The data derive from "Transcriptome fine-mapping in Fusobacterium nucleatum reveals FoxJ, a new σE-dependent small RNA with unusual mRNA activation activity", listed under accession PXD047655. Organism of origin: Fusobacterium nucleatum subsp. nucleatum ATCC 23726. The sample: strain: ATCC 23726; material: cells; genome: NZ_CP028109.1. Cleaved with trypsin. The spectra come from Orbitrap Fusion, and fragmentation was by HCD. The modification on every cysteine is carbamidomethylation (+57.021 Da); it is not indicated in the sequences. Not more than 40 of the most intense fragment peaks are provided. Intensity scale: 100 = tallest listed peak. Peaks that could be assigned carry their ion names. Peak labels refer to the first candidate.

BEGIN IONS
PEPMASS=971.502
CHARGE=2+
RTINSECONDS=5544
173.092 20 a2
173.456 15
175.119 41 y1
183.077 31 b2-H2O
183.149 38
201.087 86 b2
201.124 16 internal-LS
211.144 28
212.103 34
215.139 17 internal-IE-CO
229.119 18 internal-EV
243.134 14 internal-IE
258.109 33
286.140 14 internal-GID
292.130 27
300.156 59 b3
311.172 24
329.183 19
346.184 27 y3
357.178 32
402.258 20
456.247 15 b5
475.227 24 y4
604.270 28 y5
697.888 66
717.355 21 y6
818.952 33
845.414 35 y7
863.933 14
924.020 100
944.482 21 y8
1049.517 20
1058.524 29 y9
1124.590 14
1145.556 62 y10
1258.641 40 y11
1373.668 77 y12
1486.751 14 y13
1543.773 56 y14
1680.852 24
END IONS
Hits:
* AEVVGIDLSNVQIEEGNR (confidence 0.99)
Modified residues: none; Formula: C81H136N24O31; Matched intensity: 59%; Cleavages seen: 15 of 17; Taxon: Fusobacterium nucleatum; Observed mass: 1940.989 Da; Order not shown by the fragments: A1-E2, G16-N17